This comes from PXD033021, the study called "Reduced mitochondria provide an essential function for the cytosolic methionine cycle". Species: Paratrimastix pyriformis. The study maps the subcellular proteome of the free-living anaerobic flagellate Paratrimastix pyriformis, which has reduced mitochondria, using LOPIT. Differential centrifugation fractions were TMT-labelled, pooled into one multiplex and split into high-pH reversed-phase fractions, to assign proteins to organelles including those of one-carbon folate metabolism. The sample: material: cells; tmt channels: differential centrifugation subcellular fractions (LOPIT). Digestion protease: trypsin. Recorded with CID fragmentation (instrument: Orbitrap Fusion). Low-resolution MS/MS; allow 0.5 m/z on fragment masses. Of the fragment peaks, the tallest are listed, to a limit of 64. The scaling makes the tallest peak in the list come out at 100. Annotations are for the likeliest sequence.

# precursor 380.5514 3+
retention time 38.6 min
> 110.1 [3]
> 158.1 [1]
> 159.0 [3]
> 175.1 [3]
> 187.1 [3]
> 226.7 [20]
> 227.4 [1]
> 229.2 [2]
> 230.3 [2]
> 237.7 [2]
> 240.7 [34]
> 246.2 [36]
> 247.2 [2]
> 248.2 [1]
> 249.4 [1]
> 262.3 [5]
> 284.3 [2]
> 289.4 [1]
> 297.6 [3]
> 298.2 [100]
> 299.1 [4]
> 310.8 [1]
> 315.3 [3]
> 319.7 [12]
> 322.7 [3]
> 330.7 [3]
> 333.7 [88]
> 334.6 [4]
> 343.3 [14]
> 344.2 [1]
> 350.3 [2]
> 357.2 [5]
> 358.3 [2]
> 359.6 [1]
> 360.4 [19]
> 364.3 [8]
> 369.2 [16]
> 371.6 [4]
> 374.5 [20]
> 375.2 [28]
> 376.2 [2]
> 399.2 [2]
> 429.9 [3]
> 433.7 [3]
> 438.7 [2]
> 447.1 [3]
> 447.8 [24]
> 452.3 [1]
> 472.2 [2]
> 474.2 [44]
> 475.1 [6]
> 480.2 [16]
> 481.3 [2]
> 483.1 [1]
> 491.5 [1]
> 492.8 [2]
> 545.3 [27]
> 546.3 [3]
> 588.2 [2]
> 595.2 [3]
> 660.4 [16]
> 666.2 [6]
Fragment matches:
imm(H): 110.1
y1: 175.1
b2++: 240.7
y2: 246.2
b3++: 298.2
a1: 315.3
y6++: 330.7
b4++: 333.7
b1: 343.3
y3-H2O: 357.2
y3-H2O iso1: 358.3
y3: 375.2
y3 iso1: 376.2
b6++: 447.8
y4: 474.2
y4 iso1: 475.1
b2: 480.2
b2 iso1: 481.3
y5: 545.3
y5 iso1: 546.3
b3: 595.2
y6: 660.4
Candidate: [+229.1629]-IHDAVEAR 99%
Modified residues: a TMT 6/10/11-plex tag on the N-terminus; Formula: C46[13C]4H83N14[15N]O15; Explained intensity: 73%; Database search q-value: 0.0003; Organism: Paratrimastix pyriformis; Observed mass: 1138.632 Da; Residues whose order the peaks leave open: none